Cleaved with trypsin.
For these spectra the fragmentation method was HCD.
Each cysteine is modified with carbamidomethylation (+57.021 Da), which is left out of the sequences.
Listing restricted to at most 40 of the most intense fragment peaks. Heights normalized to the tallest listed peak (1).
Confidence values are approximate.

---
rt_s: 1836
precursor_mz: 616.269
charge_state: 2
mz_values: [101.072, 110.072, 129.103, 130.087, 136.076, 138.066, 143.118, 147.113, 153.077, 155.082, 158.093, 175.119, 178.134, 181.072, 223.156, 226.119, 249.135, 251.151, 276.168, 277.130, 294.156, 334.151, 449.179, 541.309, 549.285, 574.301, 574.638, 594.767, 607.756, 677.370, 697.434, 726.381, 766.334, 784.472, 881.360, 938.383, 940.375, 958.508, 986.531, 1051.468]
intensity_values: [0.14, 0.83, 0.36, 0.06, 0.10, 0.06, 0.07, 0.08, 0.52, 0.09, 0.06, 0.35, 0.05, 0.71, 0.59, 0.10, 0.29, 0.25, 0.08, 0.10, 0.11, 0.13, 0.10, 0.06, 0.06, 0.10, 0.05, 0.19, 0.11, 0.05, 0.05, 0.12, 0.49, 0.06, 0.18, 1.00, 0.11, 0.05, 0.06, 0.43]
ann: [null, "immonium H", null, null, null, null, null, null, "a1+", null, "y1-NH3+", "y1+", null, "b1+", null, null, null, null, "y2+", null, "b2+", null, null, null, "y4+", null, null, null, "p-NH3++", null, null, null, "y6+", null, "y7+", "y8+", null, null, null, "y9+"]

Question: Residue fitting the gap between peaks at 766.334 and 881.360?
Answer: Measured gap 115.026 versus residue mass 115.027: a match to aspartate (D).

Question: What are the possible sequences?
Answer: [Carbamyl]-HIGDGCCLTR
Confidence: 99%